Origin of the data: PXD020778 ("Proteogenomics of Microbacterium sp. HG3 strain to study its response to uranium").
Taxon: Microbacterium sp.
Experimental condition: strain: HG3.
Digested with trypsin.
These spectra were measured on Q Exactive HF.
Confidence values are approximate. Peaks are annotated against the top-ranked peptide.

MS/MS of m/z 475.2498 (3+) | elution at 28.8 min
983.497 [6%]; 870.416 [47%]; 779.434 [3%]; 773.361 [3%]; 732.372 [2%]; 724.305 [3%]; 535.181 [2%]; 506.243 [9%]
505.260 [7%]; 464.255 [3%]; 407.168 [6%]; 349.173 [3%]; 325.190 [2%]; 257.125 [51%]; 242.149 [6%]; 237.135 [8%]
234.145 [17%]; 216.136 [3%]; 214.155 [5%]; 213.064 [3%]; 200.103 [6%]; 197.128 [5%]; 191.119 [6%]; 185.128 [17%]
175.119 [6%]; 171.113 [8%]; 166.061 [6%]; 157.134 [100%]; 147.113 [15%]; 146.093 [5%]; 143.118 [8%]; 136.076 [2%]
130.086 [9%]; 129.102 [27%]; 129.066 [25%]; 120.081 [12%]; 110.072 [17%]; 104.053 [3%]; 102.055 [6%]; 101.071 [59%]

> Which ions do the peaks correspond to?
101.071 Imm-Q, 104.053 Imm-M, 110.072 Imm-H, 129.066 internal GA, 129.102 y1-H2O, 130.086 y1-NH3, 143.118 internal IG-CO, 147.113 y1, 157.134 a2, 171.113 internal IG, 185.128 b2, 200.103 internal AQ, 214.155 a3, 242.149 b3, 257.125 internal GAQ, 407.168 internal PGHD, 464.255 y4, 773.361 y7, 870.416 y8, 983.497 y9

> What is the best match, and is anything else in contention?
AIGAQLPGHDVSMK (good)

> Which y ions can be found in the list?
y1, y4, y7, y8 and y9.

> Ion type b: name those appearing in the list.
b2 and b3.